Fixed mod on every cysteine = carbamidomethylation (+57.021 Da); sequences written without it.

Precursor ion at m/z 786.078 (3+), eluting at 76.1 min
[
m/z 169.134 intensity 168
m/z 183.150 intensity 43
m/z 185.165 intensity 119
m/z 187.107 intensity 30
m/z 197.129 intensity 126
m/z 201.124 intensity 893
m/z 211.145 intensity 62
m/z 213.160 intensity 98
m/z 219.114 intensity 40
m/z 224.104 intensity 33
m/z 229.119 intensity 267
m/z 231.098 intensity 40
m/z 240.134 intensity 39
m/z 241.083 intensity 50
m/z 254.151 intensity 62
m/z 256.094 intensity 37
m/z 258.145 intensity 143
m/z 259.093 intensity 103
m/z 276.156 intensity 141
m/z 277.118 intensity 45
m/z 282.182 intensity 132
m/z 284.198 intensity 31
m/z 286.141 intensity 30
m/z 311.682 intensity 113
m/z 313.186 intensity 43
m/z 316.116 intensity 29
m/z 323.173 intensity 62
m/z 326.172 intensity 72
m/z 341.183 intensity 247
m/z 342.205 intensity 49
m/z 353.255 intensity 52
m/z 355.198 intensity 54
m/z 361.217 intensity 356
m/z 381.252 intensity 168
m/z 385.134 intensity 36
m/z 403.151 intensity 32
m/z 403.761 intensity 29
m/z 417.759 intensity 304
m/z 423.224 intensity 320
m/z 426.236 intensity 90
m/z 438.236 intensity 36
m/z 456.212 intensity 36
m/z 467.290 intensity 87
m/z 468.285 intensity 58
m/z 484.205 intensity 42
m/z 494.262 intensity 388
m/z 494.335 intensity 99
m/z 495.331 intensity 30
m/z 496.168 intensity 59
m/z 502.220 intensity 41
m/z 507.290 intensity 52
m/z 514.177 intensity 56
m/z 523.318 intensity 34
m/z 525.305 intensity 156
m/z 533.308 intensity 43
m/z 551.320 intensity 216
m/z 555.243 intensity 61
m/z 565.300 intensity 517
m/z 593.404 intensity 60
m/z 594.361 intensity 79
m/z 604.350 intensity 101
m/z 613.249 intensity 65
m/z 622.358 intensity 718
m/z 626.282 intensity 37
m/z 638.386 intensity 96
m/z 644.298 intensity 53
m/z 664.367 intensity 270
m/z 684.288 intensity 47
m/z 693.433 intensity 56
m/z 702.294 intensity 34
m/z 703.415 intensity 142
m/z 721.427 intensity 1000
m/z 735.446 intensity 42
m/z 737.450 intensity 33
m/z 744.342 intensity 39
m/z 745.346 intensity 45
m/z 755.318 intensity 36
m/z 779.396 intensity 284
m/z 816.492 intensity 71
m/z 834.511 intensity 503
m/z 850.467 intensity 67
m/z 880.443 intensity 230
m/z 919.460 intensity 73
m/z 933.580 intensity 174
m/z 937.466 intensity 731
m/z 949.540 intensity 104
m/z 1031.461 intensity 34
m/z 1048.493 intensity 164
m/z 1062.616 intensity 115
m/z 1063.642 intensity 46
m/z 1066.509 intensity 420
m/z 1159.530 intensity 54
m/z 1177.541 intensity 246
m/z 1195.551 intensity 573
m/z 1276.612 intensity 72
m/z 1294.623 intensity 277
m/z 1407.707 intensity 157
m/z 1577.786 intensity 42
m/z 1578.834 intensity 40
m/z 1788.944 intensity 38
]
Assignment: DIPVGSPIAVLVEEGTDVAAFEK
Certainty: 0.99
Alternatives: none close
Calculated mass: 2355.2210 Da; Matched intensity: 61%; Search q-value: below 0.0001; Measured neutral mass: 2355.212 Da; Stretches of unproven order: D1-I2, V4-A9, E22-K23
Annotation: {"int PV-CO": 169.134, "int IP-CO": 183.150, "int VL-CO": 185.165, "int PV": 197.129, "a2+": 201.124, "int IP": 211.145, "int VL": 213.160, "int AF": 219.114, "b2+": 229.119, "int EE-CO": 231.098, "int EE-H2O": 241.083, "int PVG": 254.151, "y2-H2O+": 258.145, "int EE": 259.093, "y2+": 276.156, "int FE": 277.118, "int PIA": 282.182, "int IAV": 284.198, "int DVA": 286.141, "int EEG": 316.116, "b3+": 326.172, "int PVGS": 341.183, "int LVE": 342.205, "int GSPI": 355.198, "int PIAV": 381.252, "y3+": 423.224, "int PVGSP": 438.236, "y4+": 494.262, "int PIAVL": 494.335, "int PVGSPI": 551.320, "y5+": 565.300, "int PIAVLV": 593.404, "y6+": 664.367, "y7+": 779.396, "b9+": 850.467, "y8+": 880.443, "y9-H2O+": 919.460, "y9+": 937.466, "b10+": 949.540, "y10-H2O+": 1048.493, "b11+": 1062.616, "y10+": 1066.509, "y11-H2O+": 1177.541, "y11+": 1195.551, "y12-H2O+": 1276.612, "y12+": 1294.623, "y13+": 1407.707}

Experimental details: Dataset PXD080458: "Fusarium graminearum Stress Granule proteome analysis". Sample: Fusarium graminearum. Conditions of this sample: extract: stress granule-enriched fraction. Proteins were cut into peptides with trypsin. The instrument used was Q Exactive.